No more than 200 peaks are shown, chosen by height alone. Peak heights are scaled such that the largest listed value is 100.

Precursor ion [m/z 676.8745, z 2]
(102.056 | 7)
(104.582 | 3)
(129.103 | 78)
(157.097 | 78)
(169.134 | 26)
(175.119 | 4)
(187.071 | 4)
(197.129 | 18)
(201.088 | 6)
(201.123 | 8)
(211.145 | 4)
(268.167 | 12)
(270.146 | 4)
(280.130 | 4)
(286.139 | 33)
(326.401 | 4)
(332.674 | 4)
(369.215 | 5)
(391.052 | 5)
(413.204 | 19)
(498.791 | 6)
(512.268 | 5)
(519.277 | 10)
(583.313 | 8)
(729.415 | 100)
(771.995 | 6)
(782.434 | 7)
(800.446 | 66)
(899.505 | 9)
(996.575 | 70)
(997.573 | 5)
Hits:
1. GVEAPVAPLSDVAK (confidence 99%)
Mods: none; Molecular formula: C60H101N15O20; Mass error: -0.2 ppm; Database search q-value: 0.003; Source protein: Eukaryotic initiation factor, putative (ACA1_163130, L8H146); Protein's organism: Acanthamoeba castellanii; Observed mass: 1351.734 Da
Annotation: 102.056 -> imm E, 129.103 -> a(2), 157.097 -> b(2), 169.134 -> PV-CO internal, 197.129 -> PV internal, 201.088 -> EA internal, 201.123 -> y(2)-NH3, 211.145 -> PL internal, 268.167 -> APV internal, 286.139 -> b(3), 369.215 -> APLS internal, 413.204 -> PLSD internal, 498.791 -> y(10)^2, 512.268 -> PLSDV internal, 519.277 -> y(5), 583.313 -> PLSDVA internal, 729.415 -> y(7), 782.434 -> y(8)-H2O, 800.446 -> y(8), 996.575 -> y(10), 997.573 -> y(10) isotope

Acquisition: Derived from Acanthamoeba castellanii str. Neff. Conditions of this sample: strain: Neff; material: purified mature cyst walls. Peptides were generated by digestion with trypsin.